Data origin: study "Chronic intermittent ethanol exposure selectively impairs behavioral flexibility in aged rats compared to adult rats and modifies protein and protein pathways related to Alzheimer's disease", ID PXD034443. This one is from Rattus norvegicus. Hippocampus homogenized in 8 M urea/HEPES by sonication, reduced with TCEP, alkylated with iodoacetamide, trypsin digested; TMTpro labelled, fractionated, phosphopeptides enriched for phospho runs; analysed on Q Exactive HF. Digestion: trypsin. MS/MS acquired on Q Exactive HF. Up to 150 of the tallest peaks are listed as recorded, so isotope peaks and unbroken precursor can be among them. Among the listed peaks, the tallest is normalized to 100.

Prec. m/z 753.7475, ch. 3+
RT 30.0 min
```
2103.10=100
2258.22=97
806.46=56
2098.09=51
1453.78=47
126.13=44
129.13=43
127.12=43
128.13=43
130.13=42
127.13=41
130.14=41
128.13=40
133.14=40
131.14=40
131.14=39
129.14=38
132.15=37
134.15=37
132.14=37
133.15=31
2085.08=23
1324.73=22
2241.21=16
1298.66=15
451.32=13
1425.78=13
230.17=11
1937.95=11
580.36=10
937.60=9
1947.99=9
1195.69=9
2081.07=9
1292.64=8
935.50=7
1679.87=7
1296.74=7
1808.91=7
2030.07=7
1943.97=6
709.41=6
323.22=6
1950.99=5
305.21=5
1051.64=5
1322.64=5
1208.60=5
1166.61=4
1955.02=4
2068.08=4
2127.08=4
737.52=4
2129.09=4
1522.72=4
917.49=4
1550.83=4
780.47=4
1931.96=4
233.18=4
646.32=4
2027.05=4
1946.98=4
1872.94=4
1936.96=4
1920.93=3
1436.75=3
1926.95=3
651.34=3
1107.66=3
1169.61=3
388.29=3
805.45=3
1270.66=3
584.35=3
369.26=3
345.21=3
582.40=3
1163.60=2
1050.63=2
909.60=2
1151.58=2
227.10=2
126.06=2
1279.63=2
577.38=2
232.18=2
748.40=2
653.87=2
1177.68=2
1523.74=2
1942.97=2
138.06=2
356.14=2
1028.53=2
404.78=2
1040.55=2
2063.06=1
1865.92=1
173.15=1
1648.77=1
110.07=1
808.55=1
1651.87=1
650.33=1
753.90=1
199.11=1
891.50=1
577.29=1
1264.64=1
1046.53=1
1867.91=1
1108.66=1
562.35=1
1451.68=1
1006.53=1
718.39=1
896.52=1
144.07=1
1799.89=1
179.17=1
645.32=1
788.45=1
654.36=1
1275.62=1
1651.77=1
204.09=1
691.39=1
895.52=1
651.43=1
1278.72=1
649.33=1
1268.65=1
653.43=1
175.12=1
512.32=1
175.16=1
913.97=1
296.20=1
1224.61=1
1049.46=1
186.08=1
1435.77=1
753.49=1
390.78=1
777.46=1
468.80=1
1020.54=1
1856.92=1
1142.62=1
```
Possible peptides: {"[TMTpro]-K[TMTpro]AENGSEEPEEK[TMTpro]": "very high, 99%"}
PTMs: a TMTpro tag on the N-terminus, a TMTpro tag on K1 and a TMTpro tag on K12 | Chemical formula: C78[13C]21H162N18[15N]6O34 | Explained intensity: 64% | Bond coverage: 11 of 11 | Protein: Pre-mRNA-processing factor 39 (Prpf39, D4A5S9) | Position in protein: 604-615 | Organism: Rattus norvegicus
Annotated peaks:
y1: 451.32
y2: 580.36
y3: 709.41
y4: 806.46
y5: 935.50
y7: 1151.58
y8: 1208.60
y9: 1322.64
y10: 1451.68
y11: 1522.72
b1: 737.52
b1(2+): 369.26
b2: 808.55
b2(2+): 404.78
b3: 937.60
b4: 1051.64
b6: 1195.69
b7: 1324.73
b8: 1453.78
b9: 1550.83
b10: 1679.87
b11: 1808.91
y2-H2O: 562.35
y3-H2O: 691.39
y4-H2O: 788.45
y5-H2O: 917.49
y6-H2O: 1046.53
b6-H2O: 1177.68
b7-H2O(2+): 653.87
b8-H2O: 1435.77
b8-NH3: 1436.75
b8-H2O(2+): 718.39
a3: 909.60
a7: 1296.74
a8: 1425.78
a10: 1651.87
int EEP: 356.14
whole tag: 305.21
reporter ion: 126.13
reporter ion: 127.12
reporter ion: 127.13
reporter ion: 128.13
reporter ion: 128.13
reporter ion: 129.13
reporter ion: 129.14
reporter ion: 130.13
reporter ion: 130.14
reporter ion: 131.14
reporter ion: 131.14
reporter ion: 132.14
reporter ion: 132.15
reporter ion: 133.14
reporter ion: 133.15
reporter ion: 134.15
b7-H2O(2+) M+1: 654.36
y11 M+1: 1523.74